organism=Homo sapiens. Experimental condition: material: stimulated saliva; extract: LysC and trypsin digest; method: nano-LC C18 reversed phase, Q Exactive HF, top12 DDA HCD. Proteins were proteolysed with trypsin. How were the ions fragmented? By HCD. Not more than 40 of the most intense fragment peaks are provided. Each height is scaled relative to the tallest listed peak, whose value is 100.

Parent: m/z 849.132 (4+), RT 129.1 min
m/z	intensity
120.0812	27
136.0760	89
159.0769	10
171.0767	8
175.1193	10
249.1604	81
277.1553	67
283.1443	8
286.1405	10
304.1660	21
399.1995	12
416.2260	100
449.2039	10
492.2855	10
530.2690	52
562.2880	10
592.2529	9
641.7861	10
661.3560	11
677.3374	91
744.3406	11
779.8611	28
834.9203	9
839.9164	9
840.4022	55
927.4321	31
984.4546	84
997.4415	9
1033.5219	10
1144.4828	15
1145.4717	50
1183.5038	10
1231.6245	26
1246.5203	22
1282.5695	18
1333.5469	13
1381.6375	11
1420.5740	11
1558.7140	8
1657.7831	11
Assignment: IYVDAVINHMC[Carbamidomethyl]GNAVSAGTSSTC[Carbamidomethyl]GSYFNPGSR isolated at M+1 (0.90)
PTMs: carbamidomethylation on C11 and carbamidomethylation on C23
Chemical formula: C142H218N42O49S3
Calculated monoisotopic mass: 3391.5020 Da
Matched intensity: 76%
Precursor neutral mass: 3392.499 Da (M+1 peak)
Residues the ladder does not order: I1-Y2, V3-A5, I7-N13, S16-T22, P29-S31
Peak assignments: y1 at 175.1193; y4 at 416.2260; y5 at 530.2690; y6 at 677.3374; y7 at 840.4022; y8 at 927.4321; y9 at 984.4546; y10 at 1144.4828; b2 at 277.1553; b5 at 562.2880; b6 at 661.3560; b13++ at 744.3406; b14 at 1558.7140; b14++ at 779.8611; b15 at 1657.7831; y4-NH3 at 399.1995; a2 at 249.1604; int. SA at 159.0769; int. VDA at 286.1405; int. YVDA at 449.2039; imm(F) at 120.0812; imm(Y) at 136.0760